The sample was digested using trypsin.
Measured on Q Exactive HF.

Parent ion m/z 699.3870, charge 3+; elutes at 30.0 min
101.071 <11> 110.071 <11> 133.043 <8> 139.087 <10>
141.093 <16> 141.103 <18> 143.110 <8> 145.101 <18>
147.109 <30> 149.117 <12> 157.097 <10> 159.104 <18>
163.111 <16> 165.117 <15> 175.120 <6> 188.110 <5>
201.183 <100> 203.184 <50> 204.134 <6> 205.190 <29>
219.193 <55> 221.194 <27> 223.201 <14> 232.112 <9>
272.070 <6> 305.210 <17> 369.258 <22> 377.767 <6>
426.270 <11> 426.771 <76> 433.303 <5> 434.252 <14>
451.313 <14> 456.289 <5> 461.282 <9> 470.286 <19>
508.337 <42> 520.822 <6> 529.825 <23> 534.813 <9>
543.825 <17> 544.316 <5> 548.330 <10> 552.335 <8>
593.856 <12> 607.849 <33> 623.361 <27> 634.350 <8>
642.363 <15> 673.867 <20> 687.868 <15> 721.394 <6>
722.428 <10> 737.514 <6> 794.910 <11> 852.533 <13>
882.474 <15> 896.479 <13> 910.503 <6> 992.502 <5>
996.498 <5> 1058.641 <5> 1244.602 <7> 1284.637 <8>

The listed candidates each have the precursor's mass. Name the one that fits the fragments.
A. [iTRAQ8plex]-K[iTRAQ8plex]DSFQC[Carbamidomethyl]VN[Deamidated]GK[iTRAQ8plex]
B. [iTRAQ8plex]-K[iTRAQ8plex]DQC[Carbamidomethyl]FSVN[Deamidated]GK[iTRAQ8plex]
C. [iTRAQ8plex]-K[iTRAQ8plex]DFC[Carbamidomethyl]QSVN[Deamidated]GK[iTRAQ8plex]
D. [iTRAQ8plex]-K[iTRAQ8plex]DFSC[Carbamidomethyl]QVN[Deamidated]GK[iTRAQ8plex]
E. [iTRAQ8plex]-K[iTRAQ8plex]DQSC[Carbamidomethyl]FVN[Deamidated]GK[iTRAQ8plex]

A, which is [iTRAQ8plex]-K[iTRAQ8plex]DSFQC[Carbamidomethyl]VN[Deamidated]GK[iTRAQ8plex]. b and y ions matched: 14 for A, 11 for B, 11 for C, 12 for D and 11 for E.

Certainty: very high, 99%
Annotated peaks:
b2(2+)	426.771
y2	508.337
b5(2+)	607.849
y3	623.361
b1(2+)	369.258
b3(2+)	470.286
b4(2+)	543.825
tag ion	305.210
b6(2+)	687.868
y1	451.313
b2	852.533
b8(2+)	794.910
imm(Q)	101.071
y4	722.428
b3-H2O(2+)	461.282
b4-H2O(2+)	534.813
imm(C(cam))	133.043
y8	1244.602
b1	737.514
y1-H2O	433.303